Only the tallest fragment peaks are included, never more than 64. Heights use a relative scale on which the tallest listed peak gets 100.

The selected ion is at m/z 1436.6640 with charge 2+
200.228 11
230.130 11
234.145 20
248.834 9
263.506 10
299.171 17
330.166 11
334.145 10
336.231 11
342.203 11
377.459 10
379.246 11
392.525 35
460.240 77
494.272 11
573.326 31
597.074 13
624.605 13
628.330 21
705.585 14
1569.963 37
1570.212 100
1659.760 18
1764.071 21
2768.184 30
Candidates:
1. NALTDLIQGYSGDMENDIFSDLPESK	tentative
Measured neutral mass: 2871.313 Da
Assigned peaks: 460.240 y4, 573.326 y5, 628.330 b6, 234.145 y2, 299.171 b3, 330.166 internal LTD, 342.203 internal DLI

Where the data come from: The sample originates from Schistosoma mansoni. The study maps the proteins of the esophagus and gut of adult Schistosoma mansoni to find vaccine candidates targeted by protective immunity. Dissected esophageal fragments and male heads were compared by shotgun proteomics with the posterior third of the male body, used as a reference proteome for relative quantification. Digestion enzyme: trypsin.